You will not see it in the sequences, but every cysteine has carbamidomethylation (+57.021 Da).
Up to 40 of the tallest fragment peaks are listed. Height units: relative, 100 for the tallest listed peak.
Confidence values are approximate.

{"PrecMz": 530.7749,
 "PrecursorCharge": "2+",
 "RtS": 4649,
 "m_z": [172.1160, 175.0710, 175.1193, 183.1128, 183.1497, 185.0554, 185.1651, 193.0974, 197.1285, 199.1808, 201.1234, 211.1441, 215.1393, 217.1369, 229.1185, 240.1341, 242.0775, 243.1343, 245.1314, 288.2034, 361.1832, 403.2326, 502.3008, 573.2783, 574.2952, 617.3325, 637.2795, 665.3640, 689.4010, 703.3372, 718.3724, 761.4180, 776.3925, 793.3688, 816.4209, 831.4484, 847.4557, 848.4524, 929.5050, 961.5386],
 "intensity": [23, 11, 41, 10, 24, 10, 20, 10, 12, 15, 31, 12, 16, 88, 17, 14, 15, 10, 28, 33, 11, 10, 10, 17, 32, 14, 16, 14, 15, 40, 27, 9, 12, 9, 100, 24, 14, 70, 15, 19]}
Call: MLLENVGER
Certainty: 0.99
Mods: none; Organism: Aquifex aeolicus; Peptide ends: one end was not made by the enzyme
Peak assignments: y1 +R at 175.1193, y3 +GE at 361.1832, y5 +NV at 574.2952, y6 +E at 703.3372, y7 +L at 816.4209, y8 +L at 929.5050, b2 +ML at 245.1314, a2 at 217.1369

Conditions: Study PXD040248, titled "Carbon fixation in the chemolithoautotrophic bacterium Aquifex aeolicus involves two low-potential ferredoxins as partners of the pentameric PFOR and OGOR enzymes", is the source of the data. organism=Aquifex aeolicus. Conditions of this sample: strain: VF5; material: cells; medium: SME mineral medium with thiosulfate under H2/CO2; time: late exponential phase; extract: total protein extract (5% SDS), S-Trap digestion. The proteins were cleaved with trypsin. For these measurements the instrument was Q Exactive and fragmentation was done by HCD.